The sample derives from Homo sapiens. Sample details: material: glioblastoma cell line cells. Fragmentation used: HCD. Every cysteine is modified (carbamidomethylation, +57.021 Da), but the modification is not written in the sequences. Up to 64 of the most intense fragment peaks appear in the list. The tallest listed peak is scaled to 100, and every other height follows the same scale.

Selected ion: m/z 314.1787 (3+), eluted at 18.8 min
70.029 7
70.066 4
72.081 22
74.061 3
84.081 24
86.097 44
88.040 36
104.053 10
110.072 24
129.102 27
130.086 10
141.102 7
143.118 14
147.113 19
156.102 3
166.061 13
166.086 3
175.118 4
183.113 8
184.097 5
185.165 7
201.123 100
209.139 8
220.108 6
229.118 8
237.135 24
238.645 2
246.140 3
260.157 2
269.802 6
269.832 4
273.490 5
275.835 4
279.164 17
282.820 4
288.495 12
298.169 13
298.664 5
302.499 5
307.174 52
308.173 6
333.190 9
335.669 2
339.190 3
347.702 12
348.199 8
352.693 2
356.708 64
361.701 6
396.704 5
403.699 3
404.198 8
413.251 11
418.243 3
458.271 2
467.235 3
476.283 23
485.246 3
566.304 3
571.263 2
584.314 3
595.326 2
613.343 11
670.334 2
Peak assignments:
a2	201.12
y6^2	356.71
y5^2	307.17
Imm-L/I	86.10
a1	88.04
y1-H2O	129.10
Imm-K-NH3	84.08
Imm-H	110.07
internal VH	237.14
y4	476.28
Imm-V	72.08
y1	147.11
y5-H2O^2	298.17
y6-H2O^2	347.70
y5	613.34
y7^2	413.25
y1-NH3	130.09
b2	229.12
internal VH-CO	209.14
y6-NH3^2	348.20
precursor-H2O^3	308.17
y5-NH3^2	298.66
y7^3	275.84
internal HSNK	467.24
y1^2	74.06
y4-H2O	458.27
y4^2	238.65
y5-H2O	595.33
Rank 1: DLVHSNKK
Certainty: confident, 98%
Mods: none
Elemental formula: C40H69N13O13
Matched intensity: 74%
Cleavages seen: 5 of 7
Source protein: Thyroid hormone receptor-associated protein 3 (THRAP3, Q9Y2W1)
Residues: 596-603
Residues the ladder does not order: S5-K7